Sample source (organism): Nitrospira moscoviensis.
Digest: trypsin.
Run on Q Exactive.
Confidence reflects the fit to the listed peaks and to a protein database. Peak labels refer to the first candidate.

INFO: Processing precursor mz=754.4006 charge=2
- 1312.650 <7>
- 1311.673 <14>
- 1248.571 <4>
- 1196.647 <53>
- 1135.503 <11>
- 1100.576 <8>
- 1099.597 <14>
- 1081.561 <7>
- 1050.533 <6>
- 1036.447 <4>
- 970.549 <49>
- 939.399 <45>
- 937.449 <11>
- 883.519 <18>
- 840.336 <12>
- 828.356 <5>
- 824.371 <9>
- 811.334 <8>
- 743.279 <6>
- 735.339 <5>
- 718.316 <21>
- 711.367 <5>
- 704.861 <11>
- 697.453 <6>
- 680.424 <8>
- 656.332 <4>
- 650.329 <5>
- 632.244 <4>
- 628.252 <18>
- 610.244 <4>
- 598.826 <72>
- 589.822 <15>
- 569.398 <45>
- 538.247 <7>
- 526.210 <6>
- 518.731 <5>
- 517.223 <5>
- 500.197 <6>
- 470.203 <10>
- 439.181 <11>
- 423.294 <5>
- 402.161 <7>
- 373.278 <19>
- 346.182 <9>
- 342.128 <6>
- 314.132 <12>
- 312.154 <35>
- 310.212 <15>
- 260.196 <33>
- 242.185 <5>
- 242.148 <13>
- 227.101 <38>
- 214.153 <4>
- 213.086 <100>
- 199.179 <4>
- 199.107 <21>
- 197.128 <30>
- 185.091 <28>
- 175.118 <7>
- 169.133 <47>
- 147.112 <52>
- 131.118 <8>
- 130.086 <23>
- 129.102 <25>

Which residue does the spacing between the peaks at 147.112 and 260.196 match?
The difference is 113.084, which corresponds to leucine or isoleucine (L/I), residue mass 113.084.

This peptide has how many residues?
Its length is 14 residues.

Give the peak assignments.
* 147.112 = y(1)
* 260.196 = y(2)
* 373.278 = y(3)
* 569.398 = y(5)
* 697.453 = y(6)
* 883.519 = y(8)
* 970.549 = y(9)
* 1099.597 = y(10)
* 1196.647 = y(11)
* 598.826 = y(11)^2
* 1311.673 = y(12)
* 656.332 = y(12)^2
* 704.861 = y(13)^2
* 197.128 = b(2)
* 312.154 = b(3)
* 538.247 = b(5)
* 811.334 = b(8)
* 939.399 = b(9)
* 1036.447 = b(10)
* 1135.503 = b(11)
* 129.102 = y(1)-H2O
* 130.086 = y(1)-NH3
* 242.185 = y(2)-H2O
* 680.424 = y(6)-NH3
* 589.822 = y(11)-H2O^2
* 169.133 = a(2)
* 185.091 = internal PD-CO
* 199.107 = internal PE-CO
* 213.086 = internal PD
* 227.101 = internal PE
* 310.212 = internal PVL
* 314.132 = internal PES
* 342.128 = internal DPE
* 402.161 = internal SGEQ
* 423.294 = internal PVLI
* 439.181 = internal PDPE
* 500.197 = internal PESGE
* 526.210 = internal PDPES
* 628.252 = internal PESGEQ

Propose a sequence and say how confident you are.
{"VPDPESGEQPVLIK": 0.99}

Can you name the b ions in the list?
b2, b3, b5, b8, b9, b10 and b11.